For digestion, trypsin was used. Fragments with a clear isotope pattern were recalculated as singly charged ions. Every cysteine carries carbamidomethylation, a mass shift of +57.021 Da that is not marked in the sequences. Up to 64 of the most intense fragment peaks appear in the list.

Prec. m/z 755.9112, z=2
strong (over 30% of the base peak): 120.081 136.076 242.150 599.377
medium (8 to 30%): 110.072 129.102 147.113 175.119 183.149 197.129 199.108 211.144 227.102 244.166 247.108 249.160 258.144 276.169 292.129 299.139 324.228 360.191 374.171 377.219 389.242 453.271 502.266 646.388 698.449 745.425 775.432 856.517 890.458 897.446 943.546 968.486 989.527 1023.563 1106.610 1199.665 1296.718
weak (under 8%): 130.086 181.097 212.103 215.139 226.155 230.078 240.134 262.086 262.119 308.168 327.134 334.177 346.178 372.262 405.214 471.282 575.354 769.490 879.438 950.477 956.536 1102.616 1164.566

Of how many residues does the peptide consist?
It contains 14 residues.

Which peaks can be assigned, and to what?
y1: 147.113
y3: 389.242
y5: 599.377
y6: 698.449
y7: 769.490
y8: 856.517
y9: 943.546
y10: 1106.610
b3: 242.150
b4: 405.214
y1-H2O: 129.102
y1-NH3: 130.086
y2-H2O: 258.144
a4: 377.219
int PLL: 324.228
int GLY: 334.177
int PLLE: 453.271
imm. Y: 136.076

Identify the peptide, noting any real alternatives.
AGLYYSSAVPLLEK
Assignment confidence: high, 99%

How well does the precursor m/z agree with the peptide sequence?
Referenced to the computed m/z of 755.9112, the error is 0.0 ppm.

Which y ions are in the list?
y1, y3, y5, y6, y7, y8, y9 and y10.

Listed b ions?
b3 and b4.